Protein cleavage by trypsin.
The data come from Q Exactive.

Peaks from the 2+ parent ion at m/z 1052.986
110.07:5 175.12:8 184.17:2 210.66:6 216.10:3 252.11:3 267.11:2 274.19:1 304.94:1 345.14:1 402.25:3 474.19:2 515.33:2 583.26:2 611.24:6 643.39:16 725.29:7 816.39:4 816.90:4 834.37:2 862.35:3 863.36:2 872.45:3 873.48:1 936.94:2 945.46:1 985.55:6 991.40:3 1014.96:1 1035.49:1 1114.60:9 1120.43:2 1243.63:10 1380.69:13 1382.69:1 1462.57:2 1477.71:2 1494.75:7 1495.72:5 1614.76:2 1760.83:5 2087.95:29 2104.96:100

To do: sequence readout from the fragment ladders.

In neutral form, the 2+ precursor at m/z 1052.986 has a mass of 2103.957 Da.

Reading the y ions from the C-terminus, with water plus a proton (19.018) as the start:
y1 175.12: +156.10 = R
y2 274.19: +99.07 = V
y3 402.25: +128.06 = Q
y4 515.33: +113.08 = L/I
y5 643.39: +128.06 = Q
y7 872.45: +229.06 = possibly D + N
y8 985.55: +113.10 = L/I
y9 1114.60: +129.05 = E
y10 1243.63: +129.03 = E
y11 1380.69: +137.06 = H
y12 1494.75: +114.06 = N
Mass difference, last y ion to MH+: 610.21 = a stretch of undetermined residues

b series | from N-terminus | start H+ (1.007):
b2 216.10: +215.09 = possibly N + T, or Q + S
b3 345.14: +129.04 = E
b4 474.19: +129.05 = E
b5 611.24: +137.05 = H
b6 725.29: +114.05 = N
b7 862.35: +137.06 = H
b8 991.40: +129.05 = E
b9 1120.43: +129.03 = E
b(n) 1462.57: +342.14 = a stretch of undetermined residues

Sequence with mass gaps: [215.09]EEHNHEEL[229.06]QLQVR. Each L may be isoleucine.

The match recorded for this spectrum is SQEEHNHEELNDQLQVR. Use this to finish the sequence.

215.09: SQ, 215.091 by calculation
229.06: ND, 229.070 by calculation
Whole peptide: calculated 2103.957 Da, measured 2103.957.

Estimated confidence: 99%
Matched peaks: y1 175.12 | y2 274.19 | y3 402.25 | y4 515.33 | y5 643.39 | y7 872.45 | y8 985.55 | y9 1114.60 | y10 1243.63 | y11 1380.69 | y12 1494.75 | y13++ 816.39 | y14 1760.83 | b2 216.10 | b3 345.14 | b4 474.19 | b5 611.24 | b6 725.29 | b7 862.35 | b8 991.40 | b9 1120.43 | b12 1462.57 | y12-NH3 1477.71 | y13-NH3 1614.76 | y15-NH3++ 936.94 | prec 2104.96 | int(HN) 252.11 | int(EH) 267.11 | imm H 110.07